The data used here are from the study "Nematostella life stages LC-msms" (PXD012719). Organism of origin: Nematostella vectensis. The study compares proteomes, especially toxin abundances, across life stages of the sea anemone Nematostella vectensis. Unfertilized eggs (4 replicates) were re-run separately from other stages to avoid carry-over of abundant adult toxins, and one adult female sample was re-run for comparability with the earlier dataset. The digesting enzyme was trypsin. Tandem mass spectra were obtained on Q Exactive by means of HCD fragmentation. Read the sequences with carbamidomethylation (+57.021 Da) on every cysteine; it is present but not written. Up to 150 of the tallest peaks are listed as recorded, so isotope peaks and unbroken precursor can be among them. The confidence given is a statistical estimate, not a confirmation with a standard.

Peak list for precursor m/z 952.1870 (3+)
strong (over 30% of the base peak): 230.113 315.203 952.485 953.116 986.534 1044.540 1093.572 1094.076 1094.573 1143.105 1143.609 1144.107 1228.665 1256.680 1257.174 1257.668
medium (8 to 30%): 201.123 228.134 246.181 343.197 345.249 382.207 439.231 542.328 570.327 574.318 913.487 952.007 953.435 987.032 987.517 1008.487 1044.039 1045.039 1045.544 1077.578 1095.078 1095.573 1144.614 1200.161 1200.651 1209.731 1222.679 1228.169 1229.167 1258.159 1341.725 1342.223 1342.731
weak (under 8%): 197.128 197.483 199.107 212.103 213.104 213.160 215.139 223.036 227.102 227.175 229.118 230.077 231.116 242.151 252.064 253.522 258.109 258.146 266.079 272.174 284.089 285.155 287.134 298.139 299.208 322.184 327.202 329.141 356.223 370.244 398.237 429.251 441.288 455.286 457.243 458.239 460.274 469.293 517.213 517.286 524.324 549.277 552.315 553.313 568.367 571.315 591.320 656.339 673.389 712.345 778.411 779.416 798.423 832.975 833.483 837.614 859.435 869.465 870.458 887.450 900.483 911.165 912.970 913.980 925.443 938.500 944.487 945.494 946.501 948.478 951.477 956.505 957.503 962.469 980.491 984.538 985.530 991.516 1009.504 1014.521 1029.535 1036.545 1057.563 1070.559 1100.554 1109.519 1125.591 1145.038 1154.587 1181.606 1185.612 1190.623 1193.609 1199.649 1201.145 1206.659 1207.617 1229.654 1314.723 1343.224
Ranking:
#1 TAGIGGIVVDFCPLRLPTQWVNDVVK | fairly high
Modifications: only the fixed ones; Elemental formula: C130H208N34O36S; Error: +6.3 ppm; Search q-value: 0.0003; Organism: Nematostella vectensis; Residues whose order the peaks leave open: T1-A2, F11-C12, P13-L16, P17-T18, Q19-W20, V25-K26
Labelled peaks: 246.181 [y_2] | 345.249 [y_3] | 460.274 [y_4] | 574.318 [y_5] | 673.389 [y_6] | 987.517 [y_8] | 1185.612 [y_10] | 832.975 [y_14 2+] | 986.534 [y_16 2+] | 1044.039 [y_17 2+] | 1093.572 [y_18 2+] | 1143.105 [y_19 2+] | 1199.649 [y_20 2+] | 1228.169 [y_21 2+] | 1256.680 [y_22 2+] | 1341.725 [y_24 2+] | 230.113 [b_3] | 343.197 [b_4] | 457.243 [b_6] | 570.327 [b_7] | 1070.559 [y_9-H2O] | 212.103 [b_3-H2O] | 382.207 [b_5-H2O] | 439.231 [b_6-H2O] | 552.315 [b_7-H2O] | 315.203 [a_4] | 542.328 [a_7] | 946.501 [precursor-NH3 3+] | 199.107 [int(PT)] | 213.160 [int(IV)] | 228.134 [int(GIG)] | 230.077 [int(ND)] | 242.151 [int(AGI)] | 285.155 [int(GIGG)] | 327.202 [int(GGIV)] | 231.116 [b_3 isotope] | 553.313 [b_7-H2O isotope] | 833.483 [y_14 2+ isotope] | 987.032 [y_16 2+ isotope] | 1044.540 [y_17 2+ isotope] | 1045.039 [y_17 2+ 2nd isotope] | 1045.544 [y_17 2+ 3rd isotope] | 1094.076 [y_18 2+ isotope] | 1094.573 [y_18 2+ 2nd isotope] | 1095.078 [y_18 2+ 3rd isotope] | 1143.609 [y_19 2+ isotope] | 1144.107 [y_19 2+ 2nd isotope] | 1144.614 [y_19 2+ 3rd isotope] | 1228.665 [y_21 2+ isotope] | 1229.167 [y_21 2+ 2nd isotope] | 1257.174 [y_22 2+ isotope] | 1257.668 [y_22 2+ 2nd isotope] | 1342.223 [y_24 2+ isotope] | 1342.731 [y_24 2+ 2nd isotope] | 1343.224 [y_24 2+ 3rd isotope]